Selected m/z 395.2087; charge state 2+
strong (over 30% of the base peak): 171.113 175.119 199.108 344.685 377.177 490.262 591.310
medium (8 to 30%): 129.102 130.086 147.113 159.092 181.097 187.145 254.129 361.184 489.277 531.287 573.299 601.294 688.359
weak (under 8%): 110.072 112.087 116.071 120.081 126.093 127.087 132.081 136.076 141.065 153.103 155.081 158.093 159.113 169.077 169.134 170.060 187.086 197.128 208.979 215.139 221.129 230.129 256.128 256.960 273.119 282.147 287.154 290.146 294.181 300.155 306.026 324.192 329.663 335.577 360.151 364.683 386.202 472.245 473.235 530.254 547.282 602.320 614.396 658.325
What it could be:
1) TPTISDR: very strong, 99%
Modifications: none
Precursor mass error: +0.0 ppm
Cleavages seen: 6 of 6
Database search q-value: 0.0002
Precursor neutral mass: 788.403 Da
Fragment ions:
112.087 → immonium R-NH3
158.093 → y1-NH3
171.113 → a2
175.119 → y1
181.097 → b2-H2O
187.145 → int TI-CO
197.128 → int TI-H2O
199.108 → b2
215.139 → int TI
273.119 → y2-NH3
282.147 → b3-H2O
287.154 → y5-H2O^2
290.146 → y2
300.155 → b3
344.685 → y6^2
360.151 → y3-NH3
377.177 → y3
386.202 → p-H2O^2
473.235 → y4-NH3
490.262 → y4
573.299 → y5-H2O
591.310 → y5
688.359 → y6

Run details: The sample analysed here came from Homo sapiens. Protein digestion was performed with trypsin. The mass spectrometer was Q Exactive HF.